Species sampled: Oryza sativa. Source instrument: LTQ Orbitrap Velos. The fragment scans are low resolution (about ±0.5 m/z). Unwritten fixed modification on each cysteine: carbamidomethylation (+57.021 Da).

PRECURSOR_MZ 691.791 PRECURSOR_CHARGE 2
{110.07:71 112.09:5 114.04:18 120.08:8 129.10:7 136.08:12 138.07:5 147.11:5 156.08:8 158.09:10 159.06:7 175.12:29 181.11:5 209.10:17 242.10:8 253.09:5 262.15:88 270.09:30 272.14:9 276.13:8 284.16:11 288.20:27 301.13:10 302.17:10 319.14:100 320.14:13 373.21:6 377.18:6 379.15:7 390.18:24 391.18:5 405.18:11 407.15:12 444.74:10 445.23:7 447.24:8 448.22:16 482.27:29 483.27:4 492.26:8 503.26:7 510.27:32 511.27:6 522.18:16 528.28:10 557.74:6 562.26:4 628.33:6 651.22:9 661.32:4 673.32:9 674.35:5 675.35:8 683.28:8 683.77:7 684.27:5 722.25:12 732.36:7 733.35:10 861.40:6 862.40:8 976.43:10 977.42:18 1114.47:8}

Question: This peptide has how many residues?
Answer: It has 11 residues.

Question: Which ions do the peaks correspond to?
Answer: {"175.12": "y_1+", "503.26": "y_3+", "270.09": "b_2+", "407.15": "b_3+", "522.18": "b_4+", "651.22": "b_5+", "158.09": "y_1-NH3+", "405.18": "y_3-H3PO4+", "253.09": "b_2-NH3+", "390.18": "b_3-NH3+", "862.40": "b_8-H2O+", "482.27": "b_9-H3PO4++", "242.10": "a_2+", "379.15": "a_3+", "110.07": "H immonium", "120.08": "F immonium", "391.18": "b_3-NH3+ isotope"}

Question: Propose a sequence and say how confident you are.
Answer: IRHDEGDGT(ph)FR
Est. probability: 0.99
Not ruled out: nothing close

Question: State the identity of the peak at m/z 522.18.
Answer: m/z 522.18 = b_4+; the first 4 residues (IRHD), charge 1+.

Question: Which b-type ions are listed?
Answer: b2, b3, b4 and b5.

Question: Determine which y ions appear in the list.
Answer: y1 and y3.